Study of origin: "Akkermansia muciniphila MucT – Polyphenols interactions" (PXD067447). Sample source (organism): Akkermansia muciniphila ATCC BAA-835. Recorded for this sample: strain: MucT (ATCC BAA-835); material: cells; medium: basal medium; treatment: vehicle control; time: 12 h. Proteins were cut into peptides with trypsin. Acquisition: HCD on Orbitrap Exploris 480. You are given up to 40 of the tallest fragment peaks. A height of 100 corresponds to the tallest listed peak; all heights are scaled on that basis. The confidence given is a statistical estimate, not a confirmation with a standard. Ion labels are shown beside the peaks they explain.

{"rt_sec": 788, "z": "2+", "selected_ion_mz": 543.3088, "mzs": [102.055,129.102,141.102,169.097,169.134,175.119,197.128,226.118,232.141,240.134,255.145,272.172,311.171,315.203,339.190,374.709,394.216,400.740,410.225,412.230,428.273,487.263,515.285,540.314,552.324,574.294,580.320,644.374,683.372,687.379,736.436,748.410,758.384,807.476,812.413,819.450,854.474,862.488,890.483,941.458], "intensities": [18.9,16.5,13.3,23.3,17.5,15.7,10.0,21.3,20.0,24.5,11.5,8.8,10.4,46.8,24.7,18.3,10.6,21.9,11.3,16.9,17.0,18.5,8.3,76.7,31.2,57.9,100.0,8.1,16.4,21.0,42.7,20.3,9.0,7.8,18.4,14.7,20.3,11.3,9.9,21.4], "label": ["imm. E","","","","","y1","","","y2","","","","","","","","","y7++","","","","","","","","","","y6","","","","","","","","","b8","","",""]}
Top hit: VADRLIGEGR (confidence 90%)
Mods: none | Formula: C45H80N16O15 | Calculated mass: 1084.5989 Da | Precursor mass error: +3.8 ppm | Explained intensity: 12% | Species: Akkermansia muciniphila | Order taken from the database: V1-D3, L5-E8
Likely also present: RAPSPAPAAAPVPQPAK (3+, m/z 542.64): 315.203 [y3], 412.230 [b4], 540.314 [y5], 580.320 [b6], 736.436 [y7], 748.410 [b8], 807.476 [y8], 819.450 [b9], 890.483 [b10]